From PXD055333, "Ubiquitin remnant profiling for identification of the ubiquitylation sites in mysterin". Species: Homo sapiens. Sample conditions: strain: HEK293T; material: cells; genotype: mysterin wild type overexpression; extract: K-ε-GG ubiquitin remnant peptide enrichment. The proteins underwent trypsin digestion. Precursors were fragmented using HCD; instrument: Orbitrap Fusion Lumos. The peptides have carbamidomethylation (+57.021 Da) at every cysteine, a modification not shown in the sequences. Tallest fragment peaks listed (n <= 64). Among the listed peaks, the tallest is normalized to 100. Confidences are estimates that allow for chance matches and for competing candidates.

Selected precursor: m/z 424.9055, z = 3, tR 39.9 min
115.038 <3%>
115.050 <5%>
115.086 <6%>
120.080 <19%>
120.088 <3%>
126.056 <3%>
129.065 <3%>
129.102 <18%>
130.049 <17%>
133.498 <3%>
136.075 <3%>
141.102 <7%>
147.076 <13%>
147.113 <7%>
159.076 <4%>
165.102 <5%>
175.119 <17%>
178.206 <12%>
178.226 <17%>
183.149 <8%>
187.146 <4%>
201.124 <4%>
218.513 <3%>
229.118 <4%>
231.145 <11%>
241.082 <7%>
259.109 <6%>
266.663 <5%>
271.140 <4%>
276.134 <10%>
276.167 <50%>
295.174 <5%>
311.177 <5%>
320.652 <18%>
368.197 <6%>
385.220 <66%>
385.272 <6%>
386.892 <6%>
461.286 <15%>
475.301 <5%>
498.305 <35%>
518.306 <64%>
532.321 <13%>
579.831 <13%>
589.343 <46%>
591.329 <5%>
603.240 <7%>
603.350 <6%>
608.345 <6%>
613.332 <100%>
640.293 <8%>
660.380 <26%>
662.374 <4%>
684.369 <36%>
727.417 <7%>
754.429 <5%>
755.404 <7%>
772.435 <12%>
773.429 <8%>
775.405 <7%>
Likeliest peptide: RLDLDAAK[GG]TR (very high)
Modified residues: a diglycine remnant of ubiquitin on K8
Formula: C52H93N19O18
Species: Homo sapiens
Peak assignments:
175.12	y(1)
201.12	internal-LD-CO
229.12	internal-LD
276.17	y(2)
295.17	y(4)(2+)
368.20	b(3)-NH3
385.22	b(3)
498.31	b(4)
518.31	y(3)
589.34	y(4)
613.33	b(5)
660.38	y(5)
684.37	b(6)
755.40	b(7)
775.41	y(6)